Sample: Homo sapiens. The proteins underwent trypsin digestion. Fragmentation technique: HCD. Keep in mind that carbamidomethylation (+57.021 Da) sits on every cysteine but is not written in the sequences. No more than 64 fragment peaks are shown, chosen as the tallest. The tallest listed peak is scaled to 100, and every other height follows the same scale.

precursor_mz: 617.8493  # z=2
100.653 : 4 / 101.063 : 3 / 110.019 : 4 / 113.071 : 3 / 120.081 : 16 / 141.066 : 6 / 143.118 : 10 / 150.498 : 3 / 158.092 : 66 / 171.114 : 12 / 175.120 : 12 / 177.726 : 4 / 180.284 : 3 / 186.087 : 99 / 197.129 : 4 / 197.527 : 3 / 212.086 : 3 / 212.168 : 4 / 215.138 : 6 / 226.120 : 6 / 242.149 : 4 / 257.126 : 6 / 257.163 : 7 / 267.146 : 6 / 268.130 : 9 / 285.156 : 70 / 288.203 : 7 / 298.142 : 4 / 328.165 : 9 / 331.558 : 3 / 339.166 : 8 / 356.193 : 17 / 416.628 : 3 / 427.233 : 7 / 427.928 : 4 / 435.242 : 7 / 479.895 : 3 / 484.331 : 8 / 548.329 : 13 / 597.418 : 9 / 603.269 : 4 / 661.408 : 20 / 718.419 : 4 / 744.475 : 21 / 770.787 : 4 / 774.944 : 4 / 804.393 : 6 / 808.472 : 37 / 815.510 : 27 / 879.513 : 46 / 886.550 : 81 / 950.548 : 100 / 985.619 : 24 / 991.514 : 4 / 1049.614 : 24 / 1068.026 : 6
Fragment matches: 175.12 (y1 +R); 288.20 (y2 +L); 435.24 (y3 +M(ox)); 548.33 (y4 +L); 661.41 (y5 +L); 808.47 (y6 +F); 879.51 (y7 +A); 950.55 (y8 +A); 1049.61 (y9 +V); 186.09 (b2 +NA); 285.16 (b3 +V); 356.19 (b4 +A); 427.23 (b5 +A); 744.48 (y6-CH4SO); 815.51 (y7-CH4SO); 886.55 (y8-CH4SO); 985.62 (y9-CH4SO); 267.15 (b3-H2O); 268.13 (b3-NH3); 339.17 (b4-NH3); 158.09 (a2); 257.16 (a3); 143.12 (internal AV-CO); 171.11 (internal AV); 242.15 (internal AVA); 120.08 (Imm-F)
Match: NAVAAFLLM(ox)LR 0.99
Modifications: oxidation on M9
Monoisotopic mass: 1233.6904 Da
Share of listed intensity explained: 85%
Measured neutral mass: 1233.684 Da
Order not fixed by the main ion series: N1-A2